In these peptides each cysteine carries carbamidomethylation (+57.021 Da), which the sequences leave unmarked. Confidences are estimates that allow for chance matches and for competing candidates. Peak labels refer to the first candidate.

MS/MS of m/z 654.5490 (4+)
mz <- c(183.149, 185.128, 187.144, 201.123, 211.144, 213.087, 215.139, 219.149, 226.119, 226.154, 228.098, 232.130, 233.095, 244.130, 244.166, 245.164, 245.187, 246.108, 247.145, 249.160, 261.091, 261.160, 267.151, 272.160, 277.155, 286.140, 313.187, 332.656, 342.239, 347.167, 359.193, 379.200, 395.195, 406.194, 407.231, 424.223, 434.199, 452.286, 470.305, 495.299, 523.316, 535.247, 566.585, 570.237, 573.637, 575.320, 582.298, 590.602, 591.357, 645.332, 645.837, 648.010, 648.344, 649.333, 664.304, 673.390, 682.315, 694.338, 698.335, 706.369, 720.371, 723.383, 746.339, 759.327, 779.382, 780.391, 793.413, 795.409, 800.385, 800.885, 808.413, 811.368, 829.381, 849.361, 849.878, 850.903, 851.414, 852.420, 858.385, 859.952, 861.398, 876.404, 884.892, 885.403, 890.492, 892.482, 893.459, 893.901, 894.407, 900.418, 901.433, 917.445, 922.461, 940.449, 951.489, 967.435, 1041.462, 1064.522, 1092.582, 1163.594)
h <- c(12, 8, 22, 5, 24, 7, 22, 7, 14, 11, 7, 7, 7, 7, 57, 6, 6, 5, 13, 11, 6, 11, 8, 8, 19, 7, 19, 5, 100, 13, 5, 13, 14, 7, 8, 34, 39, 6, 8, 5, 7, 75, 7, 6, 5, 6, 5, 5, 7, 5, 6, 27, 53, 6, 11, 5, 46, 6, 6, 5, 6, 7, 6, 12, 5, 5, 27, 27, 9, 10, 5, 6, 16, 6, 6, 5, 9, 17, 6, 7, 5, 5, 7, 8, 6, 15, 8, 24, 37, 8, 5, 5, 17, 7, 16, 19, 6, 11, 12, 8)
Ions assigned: y3 347.167 | y4 434.199 | y5 535.247 | y6 682.315 | y7 829.381 | y8 900.418 | b2 261.091 | b6 746.339 | b12^2 759.327 | b14^2 858.385 | b15^2 893.901 | b16^2 967.435 | y6-H2O 664.304 | y6-H2O^2 332.656 | y7-H2O 811.368 | y7-H2O^2 406.194 | b15-H2O^2 884.892 | a2 233.095 | internal TSG-H2O 228.098 | internal TSG 246.108 | b15^2 isotope 894.407
Likeliest peptide: MEDKELFEKHDDPTAFFTSGDR
Estimated confidence: 90%
Mods: none
Molecular formula: C114H167N29O40S
Theoretical neutral mass: 2614.1646 Da
Precursor error: +0.9 ppm
Share of listed intensity explained: 27%
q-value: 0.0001
Organism: Nematostella vectensis
Order taken from the database: M1-E2, D3-L6, F7-D12, P13-T14, G20-R22

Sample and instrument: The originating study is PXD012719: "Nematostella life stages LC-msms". organism=Nematostella vectensis. The protease used was trypsin. MS2 spectra: HCD, acquired on Q Exactive.